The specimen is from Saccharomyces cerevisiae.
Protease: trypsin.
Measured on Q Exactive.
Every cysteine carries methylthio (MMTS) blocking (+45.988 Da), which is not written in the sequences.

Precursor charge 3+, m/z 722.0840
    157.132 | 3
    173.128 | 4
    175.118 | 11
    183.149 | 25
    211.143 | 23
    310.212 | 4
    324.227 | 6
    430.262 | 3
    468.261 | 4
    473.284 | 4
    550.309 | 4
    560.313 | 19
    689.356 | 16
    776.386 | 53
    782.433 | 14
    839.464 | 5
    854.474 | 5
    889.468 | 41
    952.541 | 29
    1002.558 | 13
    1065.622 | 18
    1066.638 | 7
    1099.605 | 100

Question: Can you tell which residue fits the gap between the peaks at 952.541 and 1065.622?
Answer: The gap comes to 113.081. The residue that fits is leucine or isoleucine (L/I), residue mass 113.084.

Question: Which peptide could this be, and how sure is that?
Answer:
- IKENSPIVALPLLSESQGIR (99%)

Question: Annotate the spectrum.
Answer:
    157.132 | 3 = n/a
    173.128 | 4 = n/a
    175.118 | 11 = y1
    183.149 | 25 = internal-PI-CO
    211.143 | 23 = internal-PI
    310.212 | 4 = internal-PIV
    324.227 | 6 = internal-LPL
    430.262 | 3 = n/a
    468.261 | 4 = b9-NH3²⁺
    473.284 | 4 = y4
    550.309 | 4 = y10²⁺
    560.313 | 19 = y5
    689.356 | 16 = y6
    776.386 | 53 = y7
    782.433 | 14 = b7
    839.464 | 5 = n/a
    854.474 | 5 = n/a
    889.468 | 41 = y8
    952.541 | 29 = b9
    1002.558 | 13 = y9
    1065.622 | 18 = b10
    1066.638 | 7 = n/a
    1099.605 | 100 = y10